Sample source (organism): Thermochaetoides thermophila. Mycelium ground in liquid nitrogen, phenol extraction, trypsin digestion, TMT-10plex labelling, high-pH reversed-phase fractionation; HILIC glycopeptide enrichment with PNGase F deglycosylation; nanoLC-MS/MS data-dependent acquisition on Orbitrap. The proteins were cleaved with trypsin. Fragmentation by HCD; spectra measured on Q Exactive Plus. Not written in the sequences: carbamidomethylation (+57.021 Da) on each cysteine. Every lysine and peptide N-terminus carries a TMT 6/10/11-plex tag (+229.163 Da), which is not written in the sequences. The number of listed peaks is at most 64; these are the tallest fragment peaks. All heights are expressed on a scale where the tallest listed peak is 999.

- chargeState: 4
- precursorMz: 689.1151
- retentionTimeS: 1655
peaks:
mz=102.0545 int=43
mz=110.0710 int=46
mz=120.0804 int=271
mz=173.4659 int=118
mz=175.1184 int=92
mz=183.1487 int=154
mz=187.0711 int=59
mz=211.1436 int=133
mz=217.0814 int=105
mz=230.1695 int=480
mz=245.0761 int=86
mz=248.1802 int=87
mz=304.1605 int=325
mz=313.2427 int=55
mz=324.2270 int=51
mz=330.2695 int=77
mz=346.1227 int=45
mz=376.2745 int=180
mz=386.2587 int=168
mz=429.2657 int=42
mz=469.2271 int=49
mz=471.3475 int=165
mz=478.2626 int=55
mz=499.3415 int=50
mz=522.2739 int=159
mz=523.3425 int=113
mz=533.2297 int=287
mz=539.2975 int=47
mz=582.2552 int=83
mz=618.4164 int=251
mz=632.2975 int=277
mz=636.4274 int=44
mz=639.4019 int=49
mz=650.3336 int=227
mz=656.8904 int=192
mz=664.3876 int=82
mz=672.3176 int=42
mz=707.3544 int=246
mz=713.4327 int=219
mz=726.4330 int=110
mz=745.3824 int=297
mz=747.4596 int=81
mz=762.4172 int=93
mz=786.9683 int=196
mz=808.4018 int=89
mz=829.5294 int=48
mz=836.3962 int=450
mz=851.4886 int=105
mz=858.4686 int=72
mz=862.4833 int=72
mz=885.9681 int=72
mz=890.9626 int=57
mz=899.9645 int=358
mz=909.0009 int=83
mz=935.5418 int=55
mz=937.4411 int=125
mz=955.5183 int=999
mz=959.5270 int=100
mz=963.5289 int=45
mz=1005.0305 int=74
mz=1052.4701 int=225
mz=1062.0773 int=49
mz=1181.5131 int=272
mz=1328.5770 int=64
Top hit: YEQGETDEFLKPIIVGGDER [99%]
Mods: only the fixed ones
Formula: C117[13C]8H195N27[15N]2O40
Theoretical neutral mass: 2752.4325 Da
Backbone bonds with an ion: 16 of 19
Species: Chaetomium thermophilum
Neutral mass: 2752.431 Da
Residues the ladder does not order: Y1-E2, G16-D18
Ion assignments: 175.1184 -> y1 +R; 304.1605 -> y2 +E; 533.2297 -> y5 +GGD; 632.2975 -> y6 +V; 745.3824 -> y7 +I; 858.4686 -> y8 +I; 955.5183 -> y9 +P; 478.2626 -> y9^2; 656.8904 -> y10^2 +K; 713.4327 -> y11^2 +L; 786.9683 -> y12^2 +F; 851.4886 -> y13^2 +E; 909.0009 -> y14^2 +D; 959.5270 -> y15^2 +T; 522.2739 -> b2 +YE; 650.3336 -> b3 +Q; 707.3544 -> b4 +G; 836.3962 -> b5 +E; 937.4411 -> b6 +T; 1052.4701 -> b7 +D; 1181.5131 -> b8 +E; 1328.5770 -> b9 +F; 899.9645 -> b11^2 +LK; 1005.0305 -> b13^2 +PI; 890.9626 -> b11-H2O^2; 808.4018 -> a5; 183.1487 -> PI-CO internal; 187.0711 -> GE internal; 211.1436 -> PI internal; 217.0814 -> TD internal; 245.0761 -> DE internal; 324.2270 -> PII internal; 346.1227 -> ETD internal; 471.3475 -> LK internal; 618.4164 -> FLK internal; 747.4596 -> EFLK internal; 102.0545 -> immonium E; 120.0804 -> immonium F; 230.1695 -> whole tag